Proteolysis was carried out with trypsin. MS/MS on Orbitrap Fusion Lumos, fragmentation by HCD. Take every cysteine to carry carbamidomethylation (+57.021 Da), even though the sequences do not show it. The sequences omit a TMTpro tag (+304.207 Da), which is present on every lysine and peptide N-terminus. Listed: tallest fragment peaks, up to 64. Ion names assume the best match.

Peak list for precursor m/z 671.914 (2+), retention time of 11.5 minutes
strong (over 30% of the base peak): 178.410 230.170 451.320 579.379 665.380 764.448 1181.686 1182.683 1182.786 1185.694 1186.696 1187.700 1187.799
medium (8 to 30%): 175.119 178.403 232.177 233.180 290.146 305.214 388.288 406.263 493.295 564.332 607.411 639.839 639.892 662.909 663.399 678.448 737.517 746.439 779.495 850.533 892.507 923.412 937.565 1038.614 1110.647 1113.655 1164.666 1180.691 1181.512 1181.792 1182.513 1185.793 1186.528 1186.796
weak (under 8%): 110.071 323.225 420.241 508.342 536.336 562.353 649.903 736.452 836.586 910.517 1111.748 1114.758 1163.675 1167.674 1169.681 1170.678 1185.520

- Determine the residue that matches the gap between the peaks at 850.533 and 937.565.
  The gap comes to 87.032. The residue that fits is serine (S), residue mass 87.032.

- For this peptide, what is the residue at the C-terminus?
  Lysine, symbol K.

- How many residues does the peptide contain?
  Residue count: 7.

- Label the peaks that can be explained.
  451.320 -> y1; 579.379 -> y2; 678.448 -> y3; 779.495 -> y4; 850.533 -> y5; 937.565 -> y6; 406.263 -> b1; 493.295 -> b2; 564.332 -> b3; 665.380 -> b4; 764.448 -> b5; 892.507 -> b6; 562.353 -> y2-NH3; 746.439 -> b5-H2O; 536.336 -> a3; 736.452 -> a5; 662.909 -> precursor-H2O++; 663.399 -> precursor-NH3++; 305.214 -> cleaved tag

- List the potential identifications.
    TSATVQK (high, 99%)

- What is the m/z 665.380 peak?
  You are looking at b4 at m/z 665.380, which corresponds to the first 4 residues (TSAT), charge 1+.